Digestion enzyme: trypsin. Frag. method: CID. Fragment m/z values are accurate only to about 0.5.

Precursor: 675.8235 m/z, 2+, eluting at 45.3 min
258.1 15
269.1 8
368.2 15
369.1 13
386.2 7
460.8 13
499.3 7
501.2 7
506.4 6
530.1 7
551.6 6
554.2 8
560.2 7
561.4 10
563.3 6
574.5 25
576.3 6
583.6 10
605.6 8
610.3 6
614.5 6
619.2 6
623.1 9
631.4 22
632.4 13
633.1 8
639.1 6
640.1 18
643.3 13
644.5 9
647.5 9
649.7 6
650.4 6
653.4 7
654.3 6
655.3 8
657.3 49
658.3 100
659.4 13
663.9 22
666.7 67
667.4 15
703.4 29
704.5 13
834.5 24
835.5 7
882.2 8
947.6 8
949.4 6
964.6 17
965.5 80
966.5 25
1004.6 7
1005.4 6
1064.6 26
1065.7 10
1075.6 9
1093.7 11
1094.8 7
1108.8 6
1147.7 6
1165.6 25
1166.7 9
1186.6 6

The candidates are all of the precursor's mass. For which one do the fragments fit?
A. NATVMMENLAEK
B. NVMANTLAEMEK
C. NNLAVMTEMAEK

Final answer: A, NATVMMENLAEK. b and y ions matched to peaks: 11 for A, 4 for B and 5 for C.

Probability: 99%
Assigned peaks: 368.2 b4-H2O, 386.2 b4, 499.3 b5-H2O, 574.5 y5, 583.6 y10²⁺, 666.7 precursor-H2O²⁺, 703.4 y6, 704.5 y6 iso1, 834.5 y7, 835.5 y7 iso1, 947.6 y8-H2O, 965.5 y8, 966.5 y8 iso1, 1004.6 b9, 1005.4 b9 iso1, 1064.6 y9, 1065.7 y9 iso1, 1075.6 b10, 1147.7 y10-H2O, 1165.6 y10, 1166.7 y10 iso1, 1186.6 b11-H2O